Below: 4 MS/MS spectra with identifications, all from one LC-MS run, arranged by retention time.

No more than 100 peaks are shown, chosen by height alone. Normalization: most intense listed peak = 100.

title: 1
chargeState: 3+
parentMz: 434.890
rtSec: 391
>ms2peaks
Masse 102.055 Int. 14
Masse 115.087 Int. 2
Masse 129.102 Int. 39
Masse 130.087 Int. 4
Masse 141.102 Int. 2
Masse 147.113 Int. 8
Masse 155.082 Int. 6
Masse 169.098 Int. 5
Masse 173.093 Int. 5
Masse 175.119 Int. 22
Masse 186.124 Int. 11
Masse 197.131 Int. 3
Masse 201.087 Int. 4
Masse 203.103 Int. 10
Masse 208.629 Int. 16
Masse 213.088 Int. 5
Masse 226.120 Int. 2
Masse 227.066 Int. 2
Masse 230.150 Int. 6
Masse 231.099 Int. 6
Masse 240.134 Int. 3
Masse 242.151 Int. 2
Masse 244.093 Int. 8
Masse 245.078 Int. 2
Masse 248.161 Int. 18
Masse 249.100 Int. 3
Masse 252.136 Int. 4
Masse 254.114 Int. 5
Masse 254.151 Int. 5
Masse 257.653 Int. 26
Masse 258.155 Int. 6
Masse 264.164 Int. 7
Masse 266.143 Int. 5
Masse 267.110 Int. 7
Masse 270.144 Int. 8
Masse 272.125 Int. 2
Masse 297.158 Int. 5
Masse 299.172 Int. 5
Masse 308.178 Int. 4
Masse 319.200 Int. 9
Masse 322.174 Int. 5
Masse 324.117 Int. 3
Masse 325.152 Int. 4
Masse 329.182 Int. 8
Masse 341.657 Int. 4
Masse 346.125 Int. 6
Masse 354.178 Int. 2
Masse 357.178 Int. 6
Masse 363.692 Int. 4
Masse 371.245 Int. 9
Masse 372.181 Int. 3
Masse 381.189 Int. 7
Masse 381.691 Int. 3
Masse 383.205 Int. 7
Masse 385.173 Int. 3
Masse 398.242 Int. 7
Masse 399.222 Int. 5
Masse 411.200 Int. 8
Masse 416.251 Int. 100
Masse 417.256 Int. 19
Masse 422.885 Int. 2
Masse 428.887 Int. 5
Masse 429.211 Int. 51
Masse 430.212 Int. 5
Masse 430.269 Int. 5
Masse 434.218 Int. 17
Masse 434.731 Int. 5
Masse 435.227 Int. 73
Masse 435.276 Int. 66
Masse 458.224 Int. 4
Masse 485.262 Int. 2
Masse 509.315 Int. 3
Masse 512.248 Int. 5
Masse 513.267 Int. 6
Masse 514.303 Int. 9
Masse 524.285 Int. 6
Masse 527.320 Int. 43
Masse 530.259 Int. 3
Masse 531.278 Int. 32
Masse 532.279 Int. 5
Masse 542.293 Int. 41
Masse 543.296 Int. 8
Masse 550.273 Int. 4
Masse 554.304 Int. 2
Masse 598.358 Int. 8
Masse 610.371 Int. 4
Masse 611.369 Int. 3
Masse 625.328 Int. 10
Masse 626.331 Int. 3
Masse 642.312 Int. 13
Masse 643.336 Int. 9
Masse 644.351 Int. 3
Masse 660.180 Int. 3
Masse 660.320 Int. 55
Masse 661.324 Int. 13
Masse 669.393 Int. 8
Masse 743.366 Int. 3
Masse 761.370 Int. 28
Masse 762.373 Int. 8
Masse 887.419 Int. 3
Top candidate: GKAGDITEDPATK
Confidence: near certain
Modified residues: none; Monoisotopic mass: 1301.6463 Da; Intensity explained: 63%; Cleavages seen: 9 of 12; Protein match: Quinone-modifying oxidoreductase subunit QmoA (SAMN02745219_03059, A0A1M6L541)
Annotation:
m/z 147.113: y(1)
m/z 248.161: y(2)
m/z 319.200: y(3)
m/z 416.251: y(4)
m/z 208.629: y(4)²⁺
m/z 531.278: y(5)
m/z 266.143: y(5)²⁺
m/z 660.320: y(6)
m/z 761.370: y(7)
m/z 381.189: y(7)²⁺
m/z 186.124: b(2)
m/z 429.211: b(5)
m/z 542.293: b(6)
m/z 643.336: b(7)
m/z 322.174: b(7)²⁺
m/z 887.419: b(9)
m/z 129.102: y(1)-H2O
m/z 130.087: y(1)-NH3
m/z 230.150: y(2)-H2O
m/z 398.242: y(4)-H2O
m/z 399.222: y(4)-NH3
m/z 513.267: y(5)-H2O
m/z 642.312: y(6)-H2O
m/z 743.366: y(7)-H2O
m/z 372.181: y(7)-H2O²⁺
m/z 550.273: y(11)-H2O²⁺
m/z 169.098: b(2)-NH3
m/z 240.134: b(3)-NH3
m/z 297.158: b(4)-NH3
m/z 411.200: b(5)-H2O
m/z 524.285: b(6)-H2O
m/z 625.328: b(7)-H2O
m/z 514.303: a(6)
m/z 428.887: p-H2O³⁺
m/z 155.082: internal AT-H2O
m/z 173.093: internal AT
m/z 203.103: internal TE-CO
m/z 213.088: internal DP
m/z 227.066: internal ED-H2O
m/z 231.099: internal TE
m/z 244.093: internal AGD
m/z 245.078: internal ED
m/z 252.136: internal PAT-H2O
m/z 270.144: internal PAT
m/z 346.125: internal TED
m/z 357.178: internal AGDI
m/z 385.173: internal DPAT
m/z 102.055: immonium E
m/z 381.691: y(7)²⁺ iso1
m/z 417.256: y(4) iso1
m/z 430.212: b(5) iso1
m/z 532.279: y(5) iso1
m/z 543.296: b(6) iso1
m/z 626.331: b(7)-H2O iso1
m/z 661.324: y(6) iso1
m/z 762.373: y(7) iso1

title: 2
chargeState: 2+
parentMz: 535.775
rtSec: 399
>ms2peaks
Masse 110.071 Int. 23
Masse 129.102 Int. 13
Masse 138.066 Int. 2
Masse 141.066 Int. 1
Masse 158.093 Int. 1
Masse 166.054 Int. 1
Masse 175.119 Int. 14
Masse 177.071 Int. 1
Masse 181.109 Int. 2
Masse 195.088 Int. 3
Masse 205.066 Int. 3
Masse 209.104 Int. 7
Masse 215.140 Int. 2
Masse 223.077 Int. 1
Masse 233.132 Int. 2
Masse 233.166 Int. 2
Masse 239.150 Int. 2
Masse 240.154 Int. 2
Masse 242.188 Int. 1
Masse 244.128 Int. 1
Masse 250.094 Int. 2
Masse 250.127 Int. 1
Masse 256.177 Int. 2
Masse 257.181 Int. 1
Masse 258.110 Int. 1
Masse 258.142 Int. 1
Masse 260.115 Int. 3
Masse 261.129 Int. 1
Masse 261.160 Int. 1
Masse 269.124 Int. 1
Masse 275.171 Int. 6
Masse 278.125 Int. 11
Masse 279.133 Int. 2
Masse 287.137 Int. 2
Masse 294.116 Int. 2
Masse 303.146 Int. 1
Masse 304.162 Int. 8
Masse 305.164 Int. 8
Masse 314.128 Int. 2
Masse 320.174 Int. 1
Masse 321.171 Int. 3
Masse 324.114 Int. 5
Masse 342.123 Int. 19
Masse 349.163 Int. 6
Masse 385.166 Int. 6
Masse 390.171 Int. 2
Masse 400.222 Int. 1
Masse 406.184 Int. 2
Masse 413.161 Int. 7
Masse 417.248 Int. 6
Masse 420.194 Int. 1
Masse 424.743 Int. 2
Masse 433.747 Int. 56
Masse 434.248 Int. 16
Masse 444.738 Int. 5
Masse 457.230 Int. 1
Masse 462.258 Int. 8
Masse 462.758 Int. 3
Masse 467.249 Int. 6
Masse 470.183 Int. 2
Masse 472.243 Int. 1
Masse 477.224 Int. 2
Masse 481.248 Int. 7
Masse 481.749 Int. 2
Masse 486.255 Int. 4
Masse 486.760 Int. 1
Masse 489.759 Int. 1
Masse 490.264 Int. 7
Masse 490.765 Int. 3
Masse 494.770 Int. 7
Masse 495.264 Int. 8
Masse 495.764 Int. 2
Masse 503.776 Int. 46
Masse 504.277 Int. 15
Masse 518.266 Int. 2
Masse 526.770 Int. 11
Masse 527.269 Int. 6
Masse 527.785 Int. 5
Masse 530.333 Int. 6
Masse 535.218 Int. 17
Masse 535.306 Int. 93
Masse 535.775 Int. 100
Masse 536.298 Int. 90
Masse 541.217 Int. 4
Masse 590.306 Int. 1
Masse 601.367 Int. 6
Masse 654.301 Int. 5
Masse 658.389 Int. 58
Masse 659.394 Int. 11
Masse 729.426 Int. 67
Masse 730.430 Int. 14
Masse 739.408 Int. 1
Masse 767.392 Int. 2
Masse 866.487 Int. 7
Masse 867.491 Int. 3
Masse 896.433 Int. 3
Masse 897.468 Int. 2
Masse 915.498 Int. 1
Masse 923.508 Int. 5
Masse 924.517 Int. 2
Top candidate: M(ox)GHAGAIIER
Confidence: near certain
Modified residues: oxidation on M1; Monoisotopic mass: 1069.5339 Da; Intensity explained: 63%; Cleavages seen: 9 of 9
Annotation:
m/z 175.119: y(1)
m/z 304.162: y(2)
m/z 417.248: y(3)
m/z 530.333: y(4)
m/z 601.367: y(5)
m/z 658.389: y(6)
m/z 729.426: y(7)
m/z 866.487: y(8)
m/z 433.747: y(8)²⁺
m/z 923.508: y(9)
m/z 462.258: y(9)²⁺
m/z 205.066: b(2)
m/z 342.123: b(3)
m/z 413.161: b(4)
m/z 470.183: b(5)
m/z 541.217: b(6)
m/z 654.301: b(7)
m/z 767.392: b(8)
m/z 896.433: b(9)
m/z 158.093: y(1)-NH3
m/z 287.137: y(2)-NH3
m/z 400.222: y(3)-NH3
m/z 424.743: y(8)-H2O²⁺
m/z 141.066: b(2)-CH4SO
m/z 278.125: b(3)-CH4SO
m/z 324.114: b(3)-H2O
m/z 349.163: b(4)-CH4SO
m/z 406.184: b(5)-CH4SO
m/z 477.224: b(6)-CH4SO
m/z 590.306: b(7)-CH4SO
m/z 177.071: a(2)
m/z 314.128: a(3)
m/z 385.166: a(4)
m/z 503.776: p-CH4SO²⁺
m/z 526.770: p-H2O²⁺
m/z 535.775: p²⁺
m/z 181.109: internal HA-CO
m/z 195.088: internal GH
m/z 209.104: internal HA
m/z 110.071: immonium H
m/z 434.248: y(8)²⁺ iso1
m/z 462.758: y(9)²⁺ iso1
m/z 504.277: p-CH4SO²⁺ iso1
m/z 527.269: p-H2O²⁺ iso1
m/z 659.394: y(6) iso1
m/z 730.430: y(7) iso1
m/z 867.491: y(8) iso1
m/z 924.517: y(9) iso1

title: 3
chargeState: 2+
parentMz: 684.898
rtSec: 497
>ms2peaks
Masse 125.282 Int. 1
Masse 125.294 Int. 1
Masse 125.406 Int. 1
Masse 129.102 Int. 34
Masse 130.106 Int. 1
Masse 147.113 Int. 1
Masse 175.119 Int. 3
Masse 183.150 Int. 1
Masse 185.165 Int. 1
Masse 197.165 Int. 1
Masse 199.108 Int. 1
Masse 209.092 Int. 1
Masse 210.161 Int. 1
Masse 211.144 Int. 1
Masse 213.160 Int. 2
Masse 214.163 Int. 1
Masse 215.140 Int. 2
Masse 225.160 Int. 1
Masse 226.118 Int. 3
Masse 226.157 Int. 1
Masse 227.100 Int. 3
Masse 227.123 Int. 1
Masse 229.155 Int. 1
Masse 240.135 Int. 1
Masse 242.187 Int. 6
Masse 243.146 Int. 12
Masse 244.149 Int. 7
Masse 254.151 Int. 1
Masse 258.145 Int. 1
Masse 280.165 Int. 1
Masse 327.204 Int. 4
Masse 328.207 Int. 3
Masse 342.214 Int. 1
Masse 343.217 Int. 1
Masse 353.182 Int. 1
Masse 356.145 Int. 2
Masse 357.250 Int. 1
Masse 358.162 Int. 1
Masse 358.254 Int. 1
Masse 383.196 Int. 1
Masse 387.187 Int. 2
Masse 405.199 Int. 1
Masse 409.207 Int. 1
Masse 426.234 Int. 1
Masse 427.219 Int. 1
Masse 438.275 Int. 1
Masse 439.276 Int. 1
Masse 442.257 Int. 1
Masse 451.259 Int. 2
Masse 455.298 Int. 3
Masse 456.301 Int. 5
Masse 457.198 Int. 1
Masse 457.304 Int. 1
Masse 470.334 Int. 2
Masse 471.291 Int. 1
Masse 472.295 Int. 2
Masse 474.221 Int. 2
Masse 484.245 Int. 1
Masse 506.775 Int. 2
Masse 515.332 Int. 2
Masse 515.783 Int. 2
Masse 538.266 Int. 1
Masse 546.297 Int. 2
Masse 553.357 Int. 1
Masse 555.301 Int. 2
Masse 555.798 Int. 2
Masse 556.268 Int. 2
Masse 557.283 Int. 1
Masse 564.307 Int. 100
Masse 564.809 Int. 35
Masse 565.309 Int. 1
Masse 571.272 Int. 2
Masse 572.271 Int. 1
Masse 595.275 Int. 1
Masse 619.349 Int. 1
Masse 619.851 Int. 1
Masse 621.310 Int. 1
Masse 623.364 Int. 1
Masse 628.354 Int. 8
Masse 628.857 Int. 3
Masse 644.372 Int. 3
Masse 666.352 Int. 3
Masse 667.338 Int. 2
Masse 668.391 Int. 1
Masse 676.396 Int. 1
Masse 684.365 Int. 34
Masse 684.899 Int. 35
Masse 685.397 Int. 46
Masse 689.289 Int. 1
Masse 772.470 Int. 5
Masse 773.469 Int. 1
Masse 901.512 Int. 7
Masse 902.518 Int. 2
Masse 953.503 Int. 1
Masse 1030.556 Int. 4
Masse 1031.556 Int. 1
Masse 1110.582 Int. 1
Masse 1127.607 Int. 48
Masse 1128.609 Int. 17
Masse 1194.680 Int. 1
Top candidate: LKPEEKENLLR
Confidence: near certain
Modified residues: none; Monoisotopic mass: 1367.7773 Da; Intensity explained: 67%; Cleavages seen: 8 of 10
Annotation:
m/z 175.119: y(1)
m/z 515.332: y(4)
m/z 644.372: y(5)
m/z 772.470: y(6)
m/z 901.512: y(7)
m/z 451.259: y(7)²⁺
m/z 1030.556: y(8)
m/z 515.783: y(8)²⁺
m/z 1127.607: y(9)
m/z 564.307: y(9)²⁺
m/z 628.354: y(10)²⁺
m/z 242.187: b(2)
m/z 1194.680: b(10)
m/z 442.257: y(7)-H2O²⁺
m/z 506.775: y(8)-H2O²⁺
m/z 1110.582: y(9)-NH3
m/z 555.301: y(9)-H2O²⁺
m/z 555.798: y(9)-NH3²⁺
m/z 619.349: y(10)-H2O²⁺
m/z 225.160: b(2)-NH3
m/z 684.899: p²⁺
m/z 226.157: internal KP
m/z 240.135: internal EK-H2O
m/z 258.145: internal EK
m/z 356.145: internal PEE
m/z 387.187: internal EEK
m/z 564.809: y(9)²⁺ iso1
m/z 565.309: y(9)²⁺ iso2
m/z 619.851: y(10)-H2O²⁺ iso1
m/z 628.857: y(10)²⁺ iso1
m/z 685.397: p²⁺ iso1
m/z 773.469: y(6) iso1
m/z 902.518: y(7) iso1
m/z 1031.556: y(8) iso1
m/z 1128.609: y(9) iso1

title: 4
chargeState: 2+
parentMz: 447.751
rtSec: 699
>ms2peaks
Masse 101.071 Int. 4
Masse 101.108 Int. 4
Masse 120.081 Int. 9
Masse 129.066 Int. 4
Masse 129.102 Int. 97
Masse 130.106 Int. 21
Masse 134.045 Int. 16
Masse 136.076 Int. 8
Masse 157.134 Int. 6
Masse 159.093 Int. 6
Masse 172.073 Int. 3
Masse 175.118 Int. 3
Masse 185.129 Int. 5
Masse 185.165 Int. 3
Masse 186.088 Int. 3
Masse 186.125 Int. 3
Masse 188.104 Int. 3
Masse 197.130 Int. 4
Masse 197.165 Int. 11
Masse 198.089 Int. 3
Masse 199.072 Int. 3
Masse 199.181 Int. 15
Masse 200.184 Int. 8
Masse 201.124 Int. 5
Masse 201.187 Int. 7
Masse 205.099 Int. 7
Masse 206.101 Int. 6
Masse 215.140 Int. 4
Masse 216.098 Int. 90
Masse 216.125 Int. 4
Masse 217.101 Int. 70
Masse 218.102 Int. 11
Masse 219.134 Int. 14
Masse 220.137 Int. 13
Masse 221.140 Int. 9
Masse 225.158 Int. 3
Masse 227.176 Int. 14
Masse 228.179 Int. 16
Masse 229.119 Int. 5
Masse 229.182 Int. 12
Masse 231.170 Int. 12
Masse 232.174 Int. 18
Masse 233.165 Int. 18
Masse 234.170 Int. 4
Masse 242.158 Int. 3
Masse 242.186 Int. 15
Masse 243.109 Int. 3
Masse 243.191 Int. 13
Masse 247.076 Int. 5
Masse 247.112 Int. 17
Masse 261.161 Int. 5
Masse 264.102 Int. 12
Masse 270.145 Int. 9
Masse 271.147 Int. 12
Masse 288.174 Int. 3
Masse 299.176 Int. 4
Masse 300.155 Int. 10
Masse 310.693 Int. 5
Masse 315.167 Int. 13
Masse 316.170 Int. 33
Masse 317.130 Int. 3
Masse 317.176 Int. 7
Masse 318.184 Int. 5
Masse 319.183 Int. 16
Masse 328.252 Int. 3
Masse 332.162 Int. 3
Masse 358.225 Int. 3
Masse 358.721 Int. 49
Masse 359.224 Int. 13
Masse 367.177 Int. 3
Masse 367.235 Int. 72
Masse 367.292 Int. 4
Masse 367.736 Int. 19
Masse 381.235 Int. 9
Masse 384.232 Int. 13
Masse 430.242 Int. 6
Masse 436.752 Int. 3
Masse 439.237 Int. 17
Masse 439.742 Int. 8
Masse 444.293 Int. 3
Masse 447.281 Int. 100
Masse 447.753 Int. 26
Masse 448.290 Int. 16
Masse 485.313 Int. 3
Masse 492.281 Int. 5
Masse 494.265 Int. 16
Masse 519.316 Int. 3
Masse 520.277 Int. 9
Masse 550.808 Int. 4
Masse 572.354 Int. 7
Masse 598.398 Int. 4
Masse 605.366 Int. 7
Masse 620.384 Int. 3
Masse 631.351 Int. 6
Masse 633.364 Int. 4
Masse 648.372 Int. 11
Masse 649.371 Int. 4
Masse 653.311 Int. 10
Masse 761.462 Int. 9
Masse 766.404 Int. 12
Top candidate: KLKDYLD
Confidence: very likely
Modified residues: none; Monoisotopic mass: 893.4858 Da; Intensity explained: 16%; Cleavages seen: 5 of 6
Annotation:
m/z 134.045: y(1)
m/z 653.311: y(5)
m/z 766.404: y(6)
m/z 242.186: b(2)
m/z 485.313: b(4)
m/z 648.372: b(5)
m/z 761.462: b(6)
m/z 381.235: b(6)²⁺
m/z 229.119: y(2)-H2O
m/z 225.158: b(2)-NH3
m/z 631.351: b(5)-NH3
m/z 316.170: b(5)-NH3²⁺
m/z 101.108: a(1)
m/z 620.384: a(5)
m/z 439.237: p-NH3²⁺
m/z 447.753: p²⁺
m/z 136.076: immonium Y
m/z 439.742: p-NH3²⁺ iso1
m/z 649.371: b(5) iso1

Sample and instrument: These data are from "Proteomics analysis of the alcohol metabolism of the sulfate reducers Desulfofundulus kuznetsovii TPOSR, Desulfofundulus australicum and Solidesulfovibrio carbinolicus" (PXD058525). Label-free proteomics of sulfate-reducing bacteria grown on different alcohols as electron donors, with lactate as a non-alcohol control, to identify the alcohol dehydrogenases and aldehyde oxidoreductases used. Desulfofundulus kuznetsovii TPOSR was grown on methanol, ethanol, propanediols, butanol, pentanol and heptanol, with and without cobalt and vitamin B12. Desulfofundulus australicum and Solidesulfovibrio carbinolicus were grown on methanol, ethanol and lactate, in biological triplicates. The sample: organism: Desulfofundulus kuznetsovii; strain: TPOSR; material: cells; genotype: wild type; treatment: electron donor: lactate (control); dose: 20 mM; time: mid-exponential phase; setting: 55 °C. Proteolysis was carried out with trypsin. MS2 spectra: HCD, acquired on Orbitrap Exploris 480.